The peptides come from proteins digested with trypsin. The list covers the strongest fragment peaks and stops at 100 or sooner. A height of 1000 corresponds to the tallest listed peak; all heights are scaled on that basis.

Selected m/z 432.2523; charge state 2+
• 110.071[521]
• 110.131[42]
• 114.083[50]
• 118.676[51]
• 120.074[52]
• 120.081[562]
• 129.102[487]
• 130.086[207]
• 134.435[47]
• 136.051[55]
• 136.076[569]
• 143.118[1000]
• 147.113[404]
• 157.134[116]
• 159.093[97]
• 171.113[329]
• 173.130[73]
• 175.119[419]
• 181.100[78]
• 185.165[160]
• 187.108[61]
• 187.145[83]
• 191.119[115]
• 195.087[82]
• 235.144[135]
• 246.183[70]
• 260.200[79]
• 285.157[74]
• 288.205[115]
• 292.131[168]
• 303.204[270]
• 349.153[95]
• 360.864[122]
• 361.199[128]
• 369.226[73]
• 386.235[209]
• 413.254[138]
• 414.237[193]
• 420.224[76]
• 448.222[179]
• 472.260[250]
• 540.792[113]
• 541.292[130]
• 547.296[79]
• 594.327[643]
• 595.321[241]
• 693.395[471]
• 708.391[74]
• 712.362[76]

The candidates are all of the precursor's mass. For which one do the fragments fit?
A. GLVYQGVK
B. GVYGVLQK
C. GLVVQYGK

Choose A, GLVYQGVK.

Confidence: 98%
Fragment annotation: y1-H2O (129.102), y1-NH3 (130.086), imm(Y) (136.076), a2 (143.118), y1 (147.113), b2 (171.113), y2 (246.183), int. QGV (285.157), int. YQ (292.131), y3 (303.204), int. YQG (349.153), y4-H2O (413.254), y4-NH3 (414.237), int. VYQG (448.222), y5 (594.327), y6 (693.395)